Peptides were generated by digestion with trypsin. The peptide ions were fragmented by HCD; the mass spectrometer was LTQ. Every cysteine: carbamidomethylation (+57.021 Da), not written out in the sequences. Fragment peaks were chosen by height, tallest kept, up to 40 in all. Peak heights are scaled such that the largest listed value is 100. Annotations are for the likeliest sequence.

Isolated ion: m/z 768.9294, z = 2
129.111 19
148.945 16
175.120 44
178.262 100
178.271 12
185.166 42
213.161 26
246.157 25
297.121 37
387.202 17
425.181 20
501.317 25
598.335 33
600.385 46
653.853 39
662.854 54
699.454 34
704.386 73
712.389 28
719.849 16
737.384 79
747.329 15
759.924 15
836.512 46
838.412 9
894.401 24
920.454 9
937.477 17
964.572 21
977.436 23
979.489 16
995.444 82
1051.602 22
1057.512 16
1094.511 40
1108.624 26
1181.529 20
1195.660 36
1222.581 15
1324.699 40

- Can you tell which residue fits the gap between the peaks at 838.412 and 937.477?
  It works out to 99.065, which fits valine (V) (residue mass 99.068).

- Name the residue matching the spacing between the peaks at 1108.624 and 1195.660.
  The observed gap, 87.036, agrees with the residue mass of serine (S), 87.032.

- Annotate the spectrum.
  175.120 [y1]; 185.166 [a2]; 213.161 [b2]; 246.157 [y2]; 501.317 [y5]; 598.335 [y12^2]; 600.385 [y6]; 653.853 [y13-18^2]; 662.854 [y13^2]; 699.454 [y7]; 712.389 [y14^2]; 759.924 [p-18^2]; 836.512 [y8]; 838.412 [b8]; 920.454 [b9-17]; 937.477 [b9]; 964.572 [y9]; 1051.602 [y10]; 1108.624 [y11]; 1195.660 [y12]; 1324.699 [y13]

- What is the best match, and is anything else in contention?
  LVESGSQHVVALAAR
Certainty: confident

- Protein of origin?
  Phosphopantetheinyl transferase protein (vbsP, Q2JYJ1), residues 204 to 218.